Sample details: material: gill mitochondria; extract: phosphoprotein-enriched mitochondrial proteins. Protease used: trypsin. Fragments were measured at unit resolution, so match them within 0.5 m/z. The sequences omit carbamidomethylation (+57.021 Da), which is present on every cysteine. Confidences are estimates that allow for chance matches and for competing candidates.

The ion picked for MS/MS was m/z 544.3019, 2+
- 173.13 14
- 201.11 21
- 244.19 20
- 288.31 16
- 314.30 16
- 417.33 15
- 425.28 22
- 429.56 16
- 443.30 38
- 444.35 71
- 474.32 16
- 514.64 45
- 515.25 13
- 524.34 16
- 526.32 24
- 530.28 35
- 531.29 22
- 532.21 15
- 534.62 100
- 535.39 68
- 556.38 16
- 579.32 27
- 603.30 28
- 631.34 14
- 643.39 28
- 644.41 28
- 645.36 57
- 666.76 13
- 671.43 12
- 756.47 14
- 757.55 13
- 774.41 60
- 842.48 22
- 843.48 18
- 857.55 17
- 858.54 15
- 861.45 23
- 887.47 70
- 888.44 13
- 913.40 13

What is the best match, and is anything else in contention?
SLLEVEEIR
Confidence: firm
Competing matches: none

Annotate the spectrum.
a2+ 173.13, b2+ 201.11, y2+ 288.31, b3+ 314.30, y3+ 417.33, b4-H2O+ 425.28, b4+ 443.30, y7++ 444.35, b5-H2O+ 524.34, a6+ 643.39, y5+ 645.36, b6+ 671.43, y6+ 774.41, y7+ 887.47, y7+ iso1 888.44, b8+ 913.40